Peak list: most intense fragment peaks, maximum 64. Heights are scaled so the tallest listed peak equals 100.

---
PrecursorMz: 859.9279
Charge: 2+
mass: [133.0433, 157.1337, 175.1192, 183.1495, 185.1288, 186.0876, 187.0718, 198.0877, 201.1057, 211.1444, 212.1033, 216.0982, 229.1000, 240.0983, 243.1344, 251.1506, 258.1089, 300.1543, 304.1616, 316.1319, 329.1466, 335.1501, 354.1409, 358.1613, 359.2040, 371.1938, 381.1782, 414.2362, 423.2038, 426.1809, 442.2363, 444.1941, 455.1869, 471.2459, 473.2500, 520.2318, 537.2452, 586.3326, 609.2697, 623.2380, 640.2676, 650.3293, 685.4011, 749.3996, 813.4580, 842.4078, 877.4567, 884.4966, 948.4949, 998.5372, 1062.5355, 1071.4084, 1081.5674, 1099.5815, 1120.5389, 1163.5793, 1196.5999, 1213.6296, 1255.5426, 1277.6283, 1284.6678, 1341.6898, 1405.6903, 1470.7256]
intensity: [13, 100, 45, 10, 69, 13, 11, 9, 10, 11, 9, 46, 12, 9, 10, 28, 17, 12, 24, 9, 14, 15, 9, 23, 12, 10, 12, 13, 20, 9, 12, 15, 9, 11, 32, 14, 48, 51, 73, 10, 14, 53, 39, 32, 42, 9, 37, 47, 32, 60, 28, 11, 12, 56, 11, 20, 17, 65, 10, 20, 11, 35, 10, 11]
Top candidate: ALEGANTNAQVLNTM[+15.9949]R
Probability correct: 99%
PTMs: oxidation on M15; Monoisotopic mass: 1717.8417 Da; Error: -0.3 ppm; Share of listed intensity explained: 66%; Bond coverage: 13 of 15; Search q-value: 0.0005; Observed mass: 1717.841 Da; Peptide ends: one end was not made by the enzyme; Order taken from the database: A1-L2, T14-M15
Marked peaks: 157.13 = a2 | 175.12 = y1 | 185.13 = b2 | 240.10 = int EGA-H2O | 258.11 = int EGA | 300.15 = int LEG | 359.20 = y3-CH4SO | 371.19 = b4 | 423.20 = y3 | 473.25 = y4-CH4SO | 537.25 = y4 | 586.33 = y5-CH4SO | 650.33 = y5 | 685.40 = y6-CH4SO | 749.40 = y6 | 813.46 = y7-CH4SO | 842.41 = b9 | 877.46 = y7 | 884.50 = y8-CH4SO | 948.49 = y8 | 998.54 = y9-CH4SO | 1062.54 = y9 | 1099.58 = y10-CH4SO | 1163.58 = y10 | 1213.63 = y11-CH4SO | 1277.63 = y11 | 1284.67 = y12-CH4SO | 1341.69 = y13-CH4SO | 1405.69 = y13 | 1470.73 = y14-CH4SO

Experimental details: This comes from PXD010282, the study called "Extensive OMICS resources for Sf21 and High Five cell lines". Species listed for the study: Spodoptera frugiperda and Trichoplusia ni. Experimental condition: strain: Sf21; material: cells; extract: tryptic peptides, high pH reversed-phase prefractionated; method: MaxQuant Andromeda peak list, HCD FTMS. Protease: trypsin. Note that fragments of known charge are reported as if singly charged.